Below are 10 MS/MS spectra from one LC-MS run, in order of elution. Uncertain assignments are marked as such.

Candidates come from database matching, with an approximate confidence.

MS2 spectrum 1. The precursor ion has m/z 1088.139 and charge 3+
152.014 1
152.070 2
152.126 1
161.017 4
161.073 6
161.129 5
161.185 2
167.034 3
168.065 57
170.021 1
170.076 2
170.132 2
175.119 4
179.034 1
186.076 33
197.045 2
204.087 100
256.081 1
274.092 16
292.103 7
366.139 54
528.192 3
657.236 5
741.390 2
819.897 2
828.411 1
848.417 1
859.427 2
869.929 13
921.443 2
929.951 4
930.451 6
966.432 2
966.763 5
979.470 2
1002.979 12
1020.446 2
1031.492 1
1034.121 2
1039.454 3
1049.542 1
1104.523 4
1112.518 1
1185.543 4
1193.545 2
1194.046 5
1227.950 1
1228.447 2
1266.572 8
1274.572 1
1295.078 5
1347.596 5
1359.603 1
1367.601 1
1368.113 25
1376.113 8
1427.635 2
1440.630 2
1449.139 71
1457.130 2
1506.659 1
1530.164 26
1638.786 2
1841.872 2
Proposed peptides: unassigned
Observed mass: 3261.395 Da

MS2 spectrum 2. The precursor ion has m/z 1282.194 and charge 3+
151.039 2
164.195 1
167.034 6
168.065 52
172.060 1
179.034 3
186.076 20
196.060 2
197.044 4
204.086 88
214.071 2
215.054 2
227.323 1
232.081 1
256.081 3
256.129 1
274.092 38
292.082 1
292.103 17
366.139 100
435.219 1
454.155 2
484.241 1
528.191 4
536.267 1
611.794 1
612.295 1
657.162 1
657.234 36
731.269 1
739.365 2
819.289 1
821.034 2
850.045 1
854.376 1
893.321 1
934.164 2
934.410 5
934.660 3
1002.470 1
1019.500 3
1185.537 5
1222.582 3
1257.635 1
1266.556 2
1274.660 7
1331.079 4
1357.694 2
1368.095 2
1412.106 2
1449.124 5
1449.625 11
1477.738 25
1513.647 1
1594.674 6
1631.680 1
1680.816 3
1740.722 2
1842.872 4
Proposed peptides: {"AAIPSALDTN(+2569.90)SSK": "90%"}
Observed mass: 3843.560 Da
What each peak is:
HexNAc-2H2O oxonium	168.065
HexNAc-H2O oxonium	186.076
HexNAc oxonium	204.086
internal PSA	256.129
NeuAc-H2O oxonium	274.092
NeuAc oxonium	292.103
HexHexNAc oxonium	366.139
y4	435.219
internal PSALD	484.241
Hex2HexNAc oxonium	528.191
y5	536.267
HexHexNAcNeuAc oxonium	657.234
Y1++	739.365
y10-NH3	1002.470
y10	1019.500
Y0	1274.660
Y1	1477.738
Y2	1680.816
Y3	1842.872

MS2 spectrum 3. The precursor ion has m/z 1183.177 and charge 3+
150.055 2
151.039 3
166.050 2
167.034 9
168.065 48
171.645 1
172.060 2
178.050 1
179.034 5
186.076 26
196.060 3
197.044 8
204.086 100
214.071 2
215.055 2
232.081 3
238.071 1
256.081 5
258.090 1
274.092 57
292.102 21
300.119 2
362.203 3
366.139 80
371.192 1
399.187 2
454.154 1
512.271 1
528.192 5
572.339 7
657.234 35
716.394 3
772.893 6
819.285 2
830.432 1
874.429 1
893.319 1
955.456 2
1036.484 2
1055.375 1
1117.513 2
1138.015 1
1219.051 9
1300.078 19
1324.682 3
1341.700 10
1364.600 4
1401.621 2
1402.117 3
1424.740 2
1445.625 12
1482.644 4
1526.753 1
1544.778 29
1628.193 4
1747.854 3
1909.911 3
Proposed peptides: {"SPDVINGSPISQK plus an N-glycan near 2206 Da; its composition is open": "90%"}
Observed mass: 3546.509 Da
What each peak is:
HexNAc-2H2O oxonium	168.065
HexNAc-H2O oxonium	186.076
HexNAc oxonium	204.086
NeuAc-H2O oxonium	274.092
NeuAc oxonium	292.102
b3	300.119
y3	362.203
HexHexNAc oxonium	366.139
a4	371.192
b4	399.187
b5	512.271
Hex2HexNAc oxonium	528.192
y5	572.339
HexHexNAcNeuAc oxonium	657.234
y7	716.394
Y1++	772.893
y8	830.432
Y2++	874.429
Y3++	955.456
Y4++	1036.484
Y5++	1117.513
Y0	1341.700
Y1	1544.778
Y2	1747.854
Y3	1909.911

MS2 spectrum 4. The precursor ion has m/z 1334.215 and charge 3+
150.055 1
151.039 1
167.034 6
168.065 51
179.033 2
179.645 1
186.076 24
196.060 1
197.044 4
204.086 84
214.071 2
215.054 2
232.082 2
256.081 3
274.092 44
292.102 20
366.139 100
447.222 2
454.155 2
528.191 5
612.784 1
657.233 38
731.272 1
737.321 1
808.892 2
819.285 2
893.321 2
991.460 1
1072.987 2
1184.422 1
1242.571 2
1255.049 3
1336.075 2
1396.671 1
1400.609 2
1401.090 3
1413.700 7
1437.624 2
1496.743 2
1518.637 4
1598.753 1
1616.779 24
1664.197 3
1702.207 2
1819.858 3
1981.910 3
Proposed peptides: unassigned
Observed mass: 3999.623 Da

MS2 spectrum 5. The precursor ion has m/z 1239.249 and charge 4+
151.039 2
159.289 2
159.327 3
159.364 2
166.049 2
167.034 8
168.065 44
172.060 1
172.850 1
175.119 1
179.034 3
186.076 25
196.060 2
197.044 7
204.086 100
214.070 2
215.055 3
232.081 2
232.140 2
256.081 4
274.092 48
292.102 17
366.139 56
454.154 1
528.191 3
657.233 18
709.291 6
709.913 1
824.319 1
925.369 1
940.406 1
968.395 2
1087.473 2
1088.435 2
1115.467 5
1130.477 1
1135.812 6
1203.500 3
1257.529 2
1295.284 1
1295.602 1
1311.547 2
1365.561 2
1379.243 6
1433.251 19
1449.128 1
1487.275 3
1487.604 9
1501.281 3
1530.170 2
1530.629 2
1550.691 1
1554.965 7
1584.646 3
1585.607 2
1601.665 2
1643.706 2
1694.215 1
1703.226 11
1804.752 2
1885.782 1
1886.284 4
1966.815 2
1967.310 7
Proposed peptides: {"GGNSNGALC(+57.02)HFPFLYNNHN(+1751.62)YTDC(+57.02)TSEGR": "90%"}
Observed mass: 4952.967 Da
What each peak is:
HexNAc-2H2O oxonium	168.065
y1	175.119
HexNAc-H2O oxonium	186.076
HexNAc oxonium	204.086
y2	232.140
NeuAc-H2O oxonium	274.092
NeuAc oxonium	292.102
HexHexNAc oxonium	366.139
Hex2HexNAc oxonium	528.191
HexHexNAcNeuAc oxonium	657.233
y6	709.291
y7	824.319
y8	925.369
a10	940.406
b10	968.395
a11	1087.473
y9	1088.435
b11	1115.467
Y1+++	1135.812
Y2+++	1203.500
y20-H2O++	1257.529
Y4+++	1311.547
Y5+++	1365.561
Y0++	1601.665
Y1++	1703.226
Y2++	1804.752
Y3++	1885.782
Y3++ iso1	1886.284
Y4++	1966.815
Y4++ iso1	1967.310

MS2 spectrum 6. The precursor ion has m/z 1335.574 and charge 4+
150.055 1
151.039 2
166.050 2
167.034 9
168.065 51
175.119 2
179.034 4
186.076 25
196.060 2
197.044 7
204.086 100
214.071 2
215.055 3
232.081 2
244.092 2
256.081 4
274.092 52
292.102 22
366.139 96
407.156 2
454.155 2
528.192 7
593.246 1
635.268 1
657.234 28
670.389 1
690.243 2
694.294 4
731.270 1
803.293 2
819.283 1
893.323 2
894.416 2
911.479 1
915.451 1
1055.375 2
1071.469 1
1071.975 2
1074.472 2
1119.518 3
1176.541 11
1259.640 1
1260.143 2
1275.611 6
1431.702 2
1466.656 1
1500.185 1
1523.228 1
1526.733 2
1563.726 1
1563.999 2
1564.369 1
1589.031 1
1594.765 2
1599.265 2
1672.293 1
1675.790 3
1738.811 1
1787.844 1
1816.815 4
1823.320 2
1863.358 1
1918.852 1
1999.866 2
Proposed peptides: no reliable match
Observed mass: 5338.267 Da

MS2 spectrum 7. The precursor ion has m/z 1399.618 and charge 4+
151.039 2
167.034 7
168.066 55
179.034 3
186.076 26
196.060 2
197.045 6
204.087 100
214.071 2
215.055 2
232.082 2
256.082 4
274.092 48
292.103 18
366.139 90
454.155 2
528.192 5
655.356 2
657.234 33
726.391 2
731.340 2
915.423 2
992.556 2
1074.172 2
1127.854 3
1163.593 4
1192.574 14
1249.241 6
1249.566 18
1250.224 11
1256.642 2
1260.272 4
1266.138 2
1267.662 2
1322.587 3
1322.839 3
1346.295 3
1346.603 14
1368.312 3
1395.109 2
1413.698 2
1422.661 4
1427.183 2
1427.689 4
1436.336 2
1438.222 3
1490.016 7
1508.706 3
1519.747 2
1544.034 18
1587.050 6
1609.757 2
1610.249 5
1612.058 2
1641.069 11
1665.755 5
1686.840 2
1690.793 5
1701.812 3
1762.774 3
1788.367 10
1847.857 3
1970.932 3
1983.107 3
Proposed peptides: unknown
Observed mass: 5594.443 Da

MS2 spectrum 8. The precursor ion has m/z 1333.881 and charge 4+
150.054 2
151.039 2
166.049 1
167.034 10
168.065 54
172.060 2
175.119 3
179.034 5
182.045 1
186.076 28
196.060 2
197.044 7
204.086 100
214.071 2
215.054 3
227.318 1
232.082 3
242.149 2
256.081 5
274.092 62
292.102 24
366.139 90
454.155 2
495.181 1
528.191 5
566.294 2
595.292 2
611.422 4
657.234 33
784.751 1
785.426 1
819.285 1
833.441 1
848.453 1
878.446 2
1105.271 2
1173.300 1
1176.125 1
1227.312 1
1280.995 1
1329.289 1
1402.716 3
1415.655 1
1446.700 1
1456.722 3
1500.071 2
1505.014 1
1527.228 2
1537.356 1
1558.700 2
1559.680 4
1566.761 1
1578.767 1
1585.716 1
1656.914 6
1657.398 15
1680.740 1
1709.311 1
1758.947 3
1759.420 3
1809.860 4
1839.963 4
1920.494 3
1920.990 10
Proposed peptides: unidentified
Observed mass: 5331.495 Da

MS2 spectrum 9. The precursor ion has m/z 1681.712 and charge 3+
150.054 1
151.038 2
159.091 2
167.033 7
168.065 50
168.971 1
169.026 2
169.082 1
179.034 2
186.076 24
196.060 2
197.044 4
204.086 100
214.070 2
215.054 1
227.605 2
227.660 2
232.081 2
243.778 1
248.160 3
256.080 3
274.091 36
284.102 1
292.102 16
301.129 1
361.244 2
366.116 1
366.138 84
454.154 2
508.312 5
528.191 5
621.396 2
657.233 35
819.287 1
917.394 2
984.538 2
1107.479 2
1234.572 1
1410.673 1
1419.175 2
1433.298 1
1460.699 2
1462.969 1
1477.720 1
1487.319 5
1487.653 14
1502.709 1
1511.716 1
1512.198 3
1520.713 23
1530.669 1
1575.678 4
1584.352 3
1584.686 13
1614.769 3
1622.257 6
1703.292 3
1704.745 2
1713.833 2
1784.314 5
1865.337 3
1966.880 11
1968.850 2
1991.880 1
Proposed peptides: {"WN(+2204.77)ITMESYVVHTNYDEYAIFLTK selected as M+1": "90%"}
Observed mass: 5042.114 Da (M+1 peak)
What each peak is:
W immonium	159.091
HexNAc-2H2O oxonium	168.065
HexNAc-H2O oxonium	186.076
HexNAc oxonium	204.086
y2	248.160
NeuAc-H2O oxonium	274.091
b2-NH3	284.102
NeuAc oxonium	292.102
b2	301.129
y3	361.244
HexHexNAc oxonium	366.138
y4	508.312
Hex2HexNAc oxonium	528.191
y5	621.396
HexHexNAcNeuAc oxonium	657.233
y8	984.538
b9-NH3	1107.479
Y0++	1419.175
y12-NH3	1460.699
y12	1477.720
Y1++	1520.713
y13	1614.769
Y2++	1622.257
Y3++	1703.292
y14	1713.833
Y4++	1784.314
Y5++	1865.337

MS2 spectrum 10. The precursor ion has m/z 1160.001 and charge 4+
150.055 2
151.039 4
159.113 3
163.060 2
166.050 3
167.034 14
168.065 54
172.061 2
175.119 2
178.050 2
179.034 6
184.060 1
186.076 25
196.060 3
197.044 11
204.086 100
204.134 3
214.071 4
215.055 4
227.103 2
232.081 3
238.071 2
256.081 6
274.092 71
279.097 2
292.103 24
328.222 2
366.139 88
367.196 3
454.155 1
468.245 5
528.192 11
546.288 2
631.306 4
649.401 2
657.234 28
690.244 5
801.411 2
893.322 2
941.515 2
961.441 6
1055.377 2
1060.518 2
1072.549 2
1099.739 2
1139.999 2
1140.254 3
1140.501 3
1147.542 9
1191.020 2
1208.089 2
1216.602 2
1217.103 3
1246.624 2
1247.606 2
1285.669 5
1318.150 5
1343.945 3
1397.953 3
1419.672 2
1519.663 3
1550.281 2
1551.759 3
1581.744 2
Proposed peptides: unidentified
Observed mass: 4635.975 Da

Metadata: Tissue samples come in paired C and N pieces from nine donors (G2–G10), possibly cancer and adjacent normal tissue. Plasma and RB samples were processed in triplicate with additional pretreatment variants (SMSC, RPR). The protease here was trypsin. Peptides were fragmented with HCD.